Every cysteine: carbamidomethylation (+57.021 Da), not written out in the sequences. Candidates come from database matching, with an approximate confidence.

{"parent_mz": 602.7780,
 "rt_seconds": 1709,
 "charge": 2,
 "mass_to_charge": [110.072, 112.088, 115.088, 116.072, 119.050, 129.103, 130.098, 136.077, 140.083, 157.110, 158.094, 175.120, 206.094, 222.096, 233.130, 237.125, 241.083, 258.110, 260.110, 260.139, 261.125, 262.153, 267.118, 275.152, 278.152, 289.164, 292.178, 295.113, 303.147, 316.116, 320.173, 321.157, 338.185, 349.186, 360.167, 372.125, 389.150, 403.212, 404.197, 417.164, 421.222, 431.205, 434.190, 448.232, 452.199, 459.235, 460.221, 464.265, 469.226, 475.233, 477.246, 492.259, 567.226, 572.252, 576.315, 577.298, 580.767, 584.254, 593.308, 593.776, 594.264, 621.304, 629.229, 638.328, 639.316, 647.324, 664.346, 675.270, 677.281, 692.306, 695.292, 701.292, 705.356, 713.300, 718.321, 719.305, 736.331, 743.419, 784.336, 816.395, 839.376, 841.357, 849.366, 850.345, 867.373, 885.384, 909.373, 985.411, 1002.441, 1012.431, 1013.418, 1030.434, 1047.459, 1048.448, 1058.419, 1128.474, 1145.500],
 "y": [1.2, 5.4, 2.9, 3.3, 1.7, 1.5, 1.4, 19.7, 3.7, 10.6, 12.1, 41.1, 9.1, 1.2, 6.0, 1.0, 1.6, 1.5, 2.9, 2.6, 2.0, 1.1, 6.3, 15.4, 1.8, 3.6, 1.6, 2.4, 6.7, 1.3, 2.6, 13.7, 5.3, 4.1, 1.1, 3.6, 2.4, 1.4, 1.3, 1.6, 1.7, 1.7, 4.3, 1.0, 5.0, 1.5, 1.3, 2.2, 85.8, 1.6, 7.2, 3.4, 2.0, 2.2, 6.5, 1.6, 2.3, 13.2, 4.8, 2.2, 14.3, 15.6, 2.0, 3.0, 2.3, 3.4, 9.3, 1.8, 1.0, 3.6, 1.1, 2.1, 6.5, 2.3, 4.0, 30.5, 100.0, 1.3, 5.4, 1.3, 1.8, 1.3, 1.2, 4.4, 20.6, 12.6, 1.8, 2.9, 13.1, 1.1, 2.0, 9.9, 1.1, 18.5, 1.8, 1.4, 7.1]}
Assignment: RYTAEDMYR
Chance of being right: 99%
Could also be: -
Mods: none
Formula: C51H77N15O17S
Calculated mass: 1203.5343 Da
Mass error: +6.0 ppm
Cleavages seen: 8 of 8
Source protein: Voltage-dependent calcium channel gamma-5 subunit (CACNG5, Q9UF02)
Assigned peaks: Imm-R-NH3 112.088; Imm-Y 136.077; y1-H2O 157.110; y1-NH3 158.094; y1 175.120; int(MY-CO) 267.118; a2 292.178; int(MY) 295.113; b2-NH3 303.147; int(AED) 316.116; b2 320.173; y2-NH3 321.157; y2 338.185; b3-H2O 403.212; b3-NH3 404.197; int(TAED) 417.164; b3 421.222; b7++ 434.190; y3-NH3 452.199; a4 464.265; y3 469.226; b4-NH3 475.233; b4 492.259; y4-NH3 567.226; y4 584.254; a5 593.308; parent-H2O++ 593.776; parent-NH3++ 594.264; b5 621.304; y5-H2O 695.292; y5 713.300; b6-H2O 718.321; b6-NH3 719.305; b6 736.331; y6 784.336; a7 839.376; b7-H2O 849.366; b7-NH3 850.345; b7 867.373; y7 885.384; a8 1002.441; b8-H2O 1012.431; b8-NH3 1013.418; b8 1030.434; y8 1048.448

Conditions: Sampled organism(s): Homo sapiens. The protein sample was treated with trypsin for digestion. These are HCD spectra.